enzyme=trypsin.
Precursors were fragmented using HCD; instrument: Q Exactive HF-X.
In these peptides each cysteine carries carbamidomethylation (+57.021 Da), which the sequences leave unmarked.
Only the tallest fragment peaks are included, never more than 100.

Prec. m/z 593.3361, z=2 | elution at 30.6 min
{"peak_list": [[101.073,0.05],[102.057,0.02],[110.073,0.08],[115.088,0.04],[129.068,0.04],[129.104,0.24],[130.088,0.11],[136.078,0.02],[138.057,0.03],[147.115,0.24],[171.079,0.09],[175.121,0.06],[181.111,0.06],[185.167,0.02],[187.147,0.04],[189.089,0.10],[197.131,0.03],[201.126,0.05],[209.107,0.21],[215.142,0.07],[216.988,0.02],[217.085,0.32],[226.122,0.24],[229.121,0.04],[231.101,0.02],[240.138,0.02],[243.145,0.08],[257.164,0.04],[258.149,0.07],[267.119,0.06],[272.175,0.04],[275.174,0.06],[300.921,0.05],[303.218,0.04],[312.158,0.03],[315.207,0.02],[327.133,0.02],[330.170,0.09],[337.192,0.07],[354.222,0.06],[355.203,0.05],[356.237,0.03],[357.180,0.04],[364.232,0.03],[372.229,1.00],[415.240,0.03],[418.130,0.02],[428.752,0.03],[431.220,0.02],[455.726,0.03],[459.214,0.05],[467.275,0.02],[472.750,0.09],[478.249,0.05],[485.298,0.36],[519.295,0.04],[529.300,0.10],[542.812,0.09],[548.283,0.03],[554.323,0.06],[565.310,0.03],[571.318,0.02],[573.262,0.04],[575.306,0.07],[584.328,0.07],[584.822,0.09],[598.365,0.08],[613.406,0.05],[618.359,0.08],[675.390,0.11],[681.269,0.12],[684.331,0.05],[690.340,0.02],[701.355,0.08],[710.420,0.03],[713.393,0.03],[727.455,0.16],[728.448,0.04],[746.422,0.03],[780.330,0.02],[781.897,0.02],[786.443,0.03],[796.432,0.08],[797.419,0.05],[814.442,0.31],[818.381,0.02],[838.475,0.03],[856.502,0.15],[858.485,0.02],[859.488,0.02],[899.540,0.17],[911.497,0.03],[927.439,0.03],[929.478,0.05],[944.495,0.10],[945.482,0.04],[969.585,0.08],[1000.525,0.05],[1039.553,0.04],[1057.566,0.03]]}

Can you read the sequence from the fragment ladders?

Precursor neutral mass is 1184.658 Da (m/z 593.3361, charge state 2+).

y ions, from the C-terminus, starting at water plus a proton (19.018):
y1 147.115: +128.097 = K
y2 275.174: +128.059 = Q
y3 372.229: +97.055 = P
y5 613.406: +241.177 = a gap, perhaps K + L/I
y6 727.455: +114.049 = N
y7 856.502: +129.047 = E
y8 969.585: +113.083 = L/I
Difference between MH+ and the last y ion: 216.08 = a gap, perhaps D + T, or E + S

The b ions, taken from the N-terminus, build up from a proton (1.007):
b2 217.085: +216.078 = a gap, perhaps D + T, or E + S
b3 330.170: +113.085 = L/I
b4 459.214: +129.044 = E
b5 573.262: +114.048 = N
b6 701.355: +128.093 = K
b7 814.442: +113.087 = L/I
b8 911.497: +97.055 = P
b9 1039.553: +128.056 = Q
Gap between the last b ion and the whole peptide (MH+, less water): 128.10 = K

Combined: (216.078 Da)LENKLPQK. These steps give only the mass of each gap. Each L may be isoleucine.

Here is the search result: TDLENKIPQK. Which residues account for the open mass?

The gap of 216.078 is TD, calculated 216.075.
Calculated mass 1184.640 Da; observed 1184.658 Da.

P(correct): 99%
Fragment ions:
101.073	imm. Q
102.057	imm. E
129.104	y1-H2O
130.088	y1-NH3
147.115	y1
189.089	a2
201.126	internal DL-CO
217.085	b2
226.122	internal PQ
229.121	internal DL
257.164	y2-H2O
258.149	y2-NH3
275.174	y2
312.158	b3-H2O
330.170	b3
354.222	y3-H2O
355.203	y3-NH3
356.237	internal NKI
357.180	internal LEN
364.232	y6++
372.229	y3
428.752	y7++
431.220	a4
459.214	b4
485.298	y8++
542.812	y9++
573.262	b5
584.328	parent-H2O++
584.822	parent-NH3++
613.406	y5
684.331	b6-NH3
701.355	b6
727.455	y6
786.443	a7
796.432	b7-H2O
797.419	b7-NH3
814.442	b7
856.502	y7
911.497	b8
969.585	y8
1039.553	b9